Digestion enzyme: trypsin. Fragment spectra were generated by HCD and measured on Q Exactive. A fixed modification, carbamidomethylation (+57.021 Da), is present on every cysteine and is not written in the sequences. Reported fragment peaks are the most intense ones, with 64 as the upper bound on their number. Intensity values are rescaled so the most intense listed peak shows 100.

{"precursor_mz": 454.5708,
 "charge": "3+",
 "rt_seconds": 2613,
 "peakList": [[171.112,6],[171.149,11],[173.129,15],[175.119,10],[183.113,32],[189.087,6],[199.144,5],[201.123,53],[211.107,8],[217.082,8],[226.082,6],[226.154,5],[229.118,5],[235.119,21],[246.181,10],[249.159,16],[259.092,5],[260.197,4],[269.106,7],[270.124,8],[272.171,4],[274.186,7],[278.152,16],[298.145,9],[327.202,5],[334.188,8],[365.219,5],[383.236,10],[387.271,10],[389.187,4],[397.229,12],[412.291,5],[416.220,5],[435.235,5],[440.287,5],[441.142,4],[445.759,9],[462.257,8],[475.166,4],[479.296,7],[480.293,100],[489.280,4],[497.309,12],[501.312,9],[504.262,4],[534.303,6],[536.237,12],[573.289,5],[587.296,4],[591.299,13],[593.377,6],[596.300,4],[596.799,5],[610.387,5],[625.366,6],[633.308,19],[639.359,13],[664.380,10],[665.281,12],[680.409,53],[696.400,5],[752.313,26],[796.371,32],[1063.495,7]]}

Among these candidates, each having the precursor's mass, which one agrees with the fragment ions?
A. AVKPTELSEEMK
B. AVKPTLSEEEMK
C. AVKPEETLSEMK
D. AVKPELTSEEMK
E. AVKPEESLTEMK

Final answer: B, AVKPTLSEEEMK. How many b and y ions match? 7 for A, 10 for B, 4 for C, 5 for D and 4 for E.

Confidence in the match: 0.99
Explained peaks: 171.112 [b2+] | 249.159 [b5++] | 278.152 [y2+] | 327.202 [KPT internal] | 389.187 [y3-H2O+] | 440.287 [KPTL internal] | 475.166 [SEEE internal] | 479.296 [b5-H2O+] | 497.309 [b5+] | 536.237 [y4+] | 587.296 [y10-H2O++] | 596.300 [y10++] | 596.799 [y10++ 13C] | 610.387 [b6+] | 665.281 [y5+] | 752.313 [y6+] | 1063.495 [y9+]